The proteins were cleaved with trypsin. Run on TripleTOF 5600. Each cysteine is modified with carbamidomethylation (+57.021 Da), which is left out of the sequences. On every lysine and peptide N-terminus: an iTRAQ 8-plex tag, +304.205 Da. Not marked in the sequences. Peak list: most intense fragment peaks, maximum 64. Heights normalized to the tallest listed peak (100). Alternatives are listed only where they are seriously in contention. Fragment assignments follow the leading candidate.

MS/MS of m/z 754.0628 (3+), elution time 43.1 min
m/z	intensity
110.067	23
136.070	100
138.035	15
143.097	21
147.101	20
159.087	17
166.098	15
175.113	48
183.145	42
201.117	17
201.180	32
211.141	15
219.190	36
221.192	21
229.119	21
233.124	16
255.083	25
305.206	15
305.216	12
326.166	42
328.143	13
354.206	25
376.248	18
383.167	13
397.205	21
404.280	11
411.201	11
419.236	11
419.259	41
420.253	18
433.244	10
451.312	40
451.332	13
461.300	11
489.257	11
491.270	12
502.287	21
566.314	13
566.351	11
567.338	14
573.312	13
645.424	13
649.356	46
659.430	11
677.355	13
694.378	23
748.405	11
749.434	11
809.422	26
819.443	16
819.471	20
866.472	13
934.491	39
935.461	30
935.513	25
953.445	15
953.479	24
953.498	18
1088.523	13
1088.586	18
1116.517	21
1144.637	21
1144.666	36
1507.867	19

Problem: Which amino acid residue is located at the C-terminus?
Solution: Arginine [R].

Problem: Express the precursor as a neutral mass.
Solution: 2259.167 Da = 3 × (m/z − 1.00728).

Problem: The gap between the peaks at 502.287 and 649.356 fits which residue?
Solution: Spacing 147.069 -> phenylalanine (F), residue mass 147.068.

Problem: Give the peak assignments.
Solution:
y4 502.29
y5 649.36
y6 748.41
y7 819.44
y8 934.49
y10 1144.64
b1 419.26
b2 566.31
b3 694.38
b4 809.42
b6 953.48
b7 1116.52
b3-NH3 677.36
b6-H2O 935.46
cleaved tag 305.22

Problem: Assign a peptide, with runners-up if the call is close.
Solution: NFQDGSYPIDAVFMPVR
How sure: 99%